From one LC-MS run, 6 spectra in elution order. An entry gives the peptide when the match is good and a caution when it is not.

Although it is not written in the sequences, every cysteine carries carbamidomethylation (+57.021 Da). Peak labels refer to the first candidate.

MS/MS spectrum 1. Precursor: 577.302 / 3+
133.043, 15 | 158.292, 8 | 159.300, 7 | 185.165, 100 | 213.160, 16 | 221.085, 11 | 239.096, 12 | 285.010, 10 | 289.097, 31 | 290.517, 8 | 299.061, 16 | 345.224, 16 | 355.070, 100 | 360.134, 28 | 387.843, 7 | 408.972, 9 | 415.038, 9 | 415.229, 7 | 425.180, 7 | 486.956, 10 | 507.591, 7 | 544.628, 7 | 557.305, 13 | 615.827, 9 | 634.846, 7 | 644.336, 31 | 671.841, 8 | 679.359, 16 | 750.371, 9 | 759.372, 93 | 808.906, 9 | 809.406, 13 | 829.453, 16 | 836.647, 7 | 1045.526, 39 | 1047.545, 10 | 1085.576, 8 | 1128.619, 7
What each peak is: 185.17 a2, 759.37 y14²⁺, 1045.53 y10, 644.34 y6, 289.10 internal CQ, 360.13 internal CQA, 213.16 b2, 679.36 y13²⁺, 345.22 y3, 829.45 y8, 133.04 immonium C(cam), 557.31 y5, 809.41 y15²⁺ M+1, 808.91 y15²⁺, 750.37 y14-H2O²⁺, 415.23 y8²⁺
Shortlist:
1. LVCQALSEGKSPDVAR (0.99)
Molecular formula: C72H124N22O25S
Bond coverage: 8 of 15

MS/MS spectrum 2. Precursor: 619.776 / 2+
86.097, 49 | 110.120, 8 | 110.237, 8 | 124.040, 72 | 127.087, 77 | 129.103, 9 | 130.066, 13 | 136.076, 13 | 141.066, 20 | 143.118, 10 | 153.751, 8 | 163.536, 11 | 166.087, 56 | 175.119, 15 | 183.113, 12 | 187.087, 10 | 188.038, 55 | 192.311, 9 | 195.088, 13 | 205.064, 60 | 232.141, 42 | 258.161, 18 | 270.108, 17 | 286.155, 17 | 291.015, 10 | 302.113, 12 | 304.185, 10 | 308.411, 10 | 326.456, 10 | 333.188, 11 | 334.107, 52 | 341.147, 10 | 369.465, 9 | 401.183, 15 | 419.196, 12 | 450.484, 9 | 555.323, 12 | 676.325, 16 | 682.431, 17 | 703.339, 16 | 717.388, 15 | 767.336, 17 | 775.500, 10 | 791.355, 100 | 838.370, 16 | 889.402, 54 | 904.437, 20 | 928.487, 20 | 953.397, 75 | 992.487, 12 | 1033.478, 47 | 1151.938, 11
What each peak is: 791.36 y7, 205.06 b2, 334.11 b3, 86.10 immonium L/I, 1033.48 y9, 232.14 y2, 904.44 y8, 141.07 b2-CH4SO, 270.11 b3-CH4SO, 676.33 y6, 175.12 y1
Shortlist:
1. GM[Oxidation]EIDSEIDGR via the M+1 peak (0.80)

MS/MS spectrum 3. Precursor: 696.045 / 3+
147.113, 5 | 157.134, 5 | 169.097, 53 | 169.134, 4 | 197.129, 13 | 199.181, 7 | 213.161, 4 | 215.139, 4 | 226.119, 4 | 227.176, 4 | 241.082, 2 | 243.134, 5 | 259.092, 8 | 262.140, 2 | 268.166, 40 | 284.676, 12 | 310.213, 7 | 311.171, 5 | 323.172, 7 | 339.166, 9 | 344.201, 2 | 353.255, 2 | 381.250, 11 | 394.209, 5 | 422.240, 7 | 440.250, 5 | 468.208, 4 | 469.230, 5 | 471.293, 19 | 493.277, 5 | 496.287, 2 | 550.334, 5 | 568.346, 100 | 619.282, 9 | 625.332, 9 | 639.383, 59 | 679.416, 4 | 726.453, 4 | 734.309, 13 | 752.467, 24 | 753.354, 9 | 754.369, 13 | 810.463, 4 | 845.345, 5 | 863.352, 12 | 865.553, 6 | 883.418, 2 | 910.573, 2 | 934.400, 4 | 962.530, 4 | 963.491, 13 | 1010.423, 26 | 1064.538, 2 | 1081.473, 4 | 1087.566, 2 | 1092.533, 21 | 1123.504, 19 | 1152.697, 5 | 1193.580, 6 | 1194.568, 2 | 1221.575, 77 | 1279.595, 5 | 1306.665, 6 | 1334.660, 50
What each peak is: 568.35 y5, 1221.58 b10, 639.38 y6, 169.10 internal AP, 1334.66 b11, 752.47 y7, 1092.53 b9, 471.29 y4, 963.49 b8, 284.68 y5²⁺, 339.17 b3, 753.35 b6, 259.09 internal EE, 199.18 internal LI-CO, 422.24 internal PPQV, 323.17 internal PPQ, 1306.67 a11, 865.55 y8, 1193.58 a10, 147.11 y1, 243.13 internal LE, 311.17 a3, 394.21 internal APPQ, 469.23 internal PIEE, 227.18 internal LI, 215.14 internal LE-CO, 226.12 internal PQ, 468.21 b4, 241.08 internal EE-H2O, 496.29 internal ERPI, 1064.54 a9
Shortlist:
1. [Gln->pyro-Glu]-QNLEERPIEELIAPPQVK (0.99)
Molecular formula: C93H152N24O30
Bond coverage: 11 of 17

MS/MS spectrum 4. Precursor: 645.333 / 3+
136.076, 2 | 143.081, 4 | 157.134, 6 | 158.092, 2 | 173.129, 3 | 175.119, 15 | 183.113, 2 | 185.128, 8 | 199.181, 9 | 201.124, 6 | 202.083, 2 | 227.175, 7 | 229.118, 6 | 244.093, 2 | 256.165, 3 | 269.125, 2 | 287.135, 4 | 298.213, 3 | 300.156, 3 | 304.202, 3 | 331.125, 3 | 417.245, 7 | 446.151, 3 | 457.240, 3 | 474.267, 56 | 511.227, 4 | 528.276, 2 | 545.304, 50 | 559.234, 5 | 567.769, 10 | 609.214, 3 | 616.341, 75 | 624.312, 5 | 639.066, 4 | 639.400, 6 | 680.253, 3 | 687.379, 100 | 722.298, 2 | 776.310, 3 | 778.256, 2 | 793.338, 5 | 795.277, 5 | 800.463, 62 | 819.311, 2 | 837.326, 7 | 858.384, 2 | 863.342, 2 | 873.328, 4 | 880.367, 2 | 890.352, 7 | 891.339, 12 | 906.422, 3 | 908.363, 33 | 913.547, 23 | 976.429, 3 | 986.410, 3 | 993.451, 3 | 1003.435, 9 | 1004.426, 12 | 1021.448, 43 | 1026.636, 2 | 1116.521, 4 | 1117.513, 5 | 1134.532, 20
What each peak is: 687.38 y7, 616.34 y6, 800.46 y8, 474.27 y4, 545.30 y5, 1021.45 b9, 908.36 b8, 913.55 y9, 1134.53 b10, 175.12 y1, 891.34 b8-NH3, 1004.43 b9-NH3, 1003.44 b9-H2O, 199.18 internal II-CO, 185.13 internal AI, 837.33 b7, 890.35 b8-H2O, 227.18 internal II, 417.25 y3, 157.13 internal AI-CO, 229.12 b2, 201.12 a2, 1117.51 b10-NH3, 559.23 b5, 143.08 internal AA, 1116.52 b10-H2O, 287.14 y2-NH3, 256.17 internal LAA, 446.15 internal DSNE, 993.45 a9, 331.13 internal SNE, 300.16 internal DAI, 298.21 internal AII, 457.24 y4-NH3, 880.37 a8, 136.08 immonium Y, 722.30 b6, 528.28 y5-NH3, 1026.64 y10, 244.09 internal NE, 202.08 internal SN, 819.31 b7-H2O, 158.09 y1-NH3
Shortlist:
1. LDSNEYDAIILAAAGLER (0.99)
Molecular formula: C84H136N22O30
Bond coverage: 13 of 17

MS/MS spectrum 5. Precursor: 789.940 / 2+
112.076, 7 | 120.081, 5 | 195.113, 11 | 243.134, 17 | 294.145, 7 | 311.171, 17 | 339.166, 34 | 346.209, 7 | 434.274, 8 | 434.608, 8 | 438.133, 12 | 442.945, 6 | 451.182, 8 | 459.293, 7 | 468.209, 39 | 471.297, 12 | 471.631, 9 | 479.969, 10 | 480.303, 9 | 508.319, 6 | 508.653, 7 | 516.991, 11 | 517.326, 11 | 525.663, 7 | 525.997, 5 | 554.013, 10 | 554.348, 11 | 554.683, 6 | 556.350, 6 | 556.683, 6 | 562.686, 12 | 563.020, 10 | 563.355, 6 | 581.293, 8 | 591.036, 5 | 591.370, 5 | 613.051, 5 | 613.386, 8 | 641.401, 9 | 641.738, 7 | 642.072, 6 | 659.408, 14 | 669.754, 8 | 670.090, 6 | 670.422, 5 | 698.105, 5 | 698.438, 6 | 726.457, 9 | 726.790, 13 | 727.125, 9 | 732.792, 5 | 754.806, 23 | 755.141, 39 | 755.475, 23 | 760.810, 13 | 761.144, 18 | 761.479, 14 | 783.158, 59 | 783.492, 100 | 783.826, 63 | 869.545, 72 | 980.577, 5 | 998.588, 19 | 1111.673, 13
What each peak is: 869.55 y8, 468.21 b4, 339.17 b3, 998.59 y9, 311.17 a3, 659.41 y6, 1111.67 y10, 641.40 y6-H2O, 451.18 b4-NH3, 581.29 b5, 459.29 y4, 346.21 y3, 980.58 y9-H2O
Shortlist:
1. [Gln->pyro-Glu]-QNLELEPISLLQAK (0.99)
Molecular formula: C71H119N17O23
Bond coverage: 7 of 13

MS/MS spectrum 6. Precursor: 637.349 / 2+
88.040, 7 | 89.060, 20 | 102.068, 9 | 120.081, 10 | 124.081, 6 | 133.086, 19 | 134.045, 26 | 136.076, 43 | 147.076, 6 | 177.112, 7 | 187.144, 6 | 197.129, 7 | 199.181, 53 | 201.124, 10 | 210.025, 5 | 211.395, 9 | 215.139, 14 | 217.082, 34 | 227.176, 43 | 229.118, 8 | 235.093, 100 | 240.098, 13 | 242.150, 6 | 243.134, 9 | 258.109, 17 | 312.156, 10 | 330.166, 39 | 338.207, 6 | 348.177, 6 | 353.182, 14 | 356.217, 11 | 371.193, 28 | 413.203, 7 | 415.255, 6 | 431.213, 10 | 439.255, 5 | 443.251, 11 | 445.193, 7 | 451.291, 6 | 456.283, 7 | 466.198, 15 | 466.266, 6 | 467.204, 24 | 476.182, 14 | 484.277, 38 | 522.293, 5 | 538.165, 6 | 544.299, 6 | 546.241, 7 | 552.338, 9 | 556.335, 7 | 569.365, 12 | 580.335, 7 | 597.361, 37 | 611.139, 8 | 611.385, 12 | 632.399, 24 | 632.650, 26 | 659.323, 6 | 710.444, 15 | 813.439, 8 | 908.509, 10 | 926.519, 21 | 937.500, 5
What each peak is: 235.09 y2, 199.18 a2, 227.18 b2, 330.17 y3-H2O, 484.28 b4, 597.36 b5, 217.08 y2-H2O, 371.19 internal LEQ, 134.05 y1, 926.52 b8, 258.11 internal EQ, 710.44 b6, 215.14 internal LT, 353.18 internal LEQ-H2O, 240.10 internal EQ-H2O, 569.37 a5, 356.22 b3, 443.25 internal ILTD, 431.21 internal TDLT, 908.51 b8-H2O, 201.12 internal DL-CO, 243.13 internal LE, 229.12 internal DL, 197.13 internal LT-H2O, 580.34 b5-NH3, 88.04 immonium D, 445.19 y4-H2O, 456.28 a4, 546.24 y5-H2O, 348.18 y3, 187.14 internal LT-CO, 242.15 internal QI, 659.32 y6-H2O, 338.21 b3-H2O, 466.27 b4-H2O
Shortlist:
1. LLEQILTDLTD (0.99)
Molecular formula: C56H96N12O21
Bond coverage: 8 of 10

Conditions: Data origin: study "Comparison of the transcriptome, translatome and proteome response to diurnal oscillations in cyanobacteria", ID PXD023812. Taxon: Synechocystis sp. PCC 6803 substr. GT-I. Sample details: strain: PCC 6803 substrain GT-I; material: cells; medium: BG-11; setting: turbidostat photobioreactor, artificial day-night light regime, 7% CO2. Protein digestion was performed with trypsin. Setup: Q Exactive HF, HCD.